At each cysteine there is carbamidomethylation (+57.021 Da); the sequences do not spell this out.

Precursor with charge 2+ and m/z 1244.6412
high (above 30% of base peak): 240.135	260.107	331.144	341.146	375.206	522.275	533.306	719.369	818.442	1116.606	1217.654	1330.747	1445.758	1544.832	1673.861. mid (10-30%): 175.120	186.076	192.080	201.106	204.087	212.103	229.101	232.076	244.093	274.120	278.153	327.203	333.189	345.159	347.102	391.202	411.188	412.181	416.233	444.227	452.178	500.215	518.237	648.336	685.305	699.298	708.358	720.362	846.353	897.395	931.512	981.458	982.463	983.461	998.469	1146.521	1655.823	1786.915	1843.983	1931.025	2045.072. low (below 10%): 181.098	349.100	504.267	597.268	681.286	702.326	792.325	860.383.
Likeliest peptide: VCAINSGIEVDITGQIVADSIGTR 99%
Formula: C104H178N30O38S
Monoisotopic mass: 2487.2639 Da
Share of listed intensity explained: 52%
Organism: Trichuris suis
Order not fixed by the main ion series: V1-C2, G14-Q15, S20-I21, G22-T23
Explained peaks: y1 at 175.120; y3 at 333.189; y5 at 533.306; y6 at 648.336; y7 at 719.369; y8 at 818.442; y9 at 931.512; y11 at 1116.606; y12 at 1217.654; y13 at 1330.747; y14 at 1445.758; y15 at 1544.832; y16 at 1673.861; y18 at 1843.983; y19 at 1931.025; y20 at 2045.072; b2 at 260.107; b3 at 331.144; b4 at 444.227; b7 at 702.326; b7-NH3 at 685.305; a4 at 416.233; int CA at 232.076; int CAI at 345.159

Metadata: The biological material was derived from Trichuris suis. The protease here was trypsin. Instrument used: Q Exactive.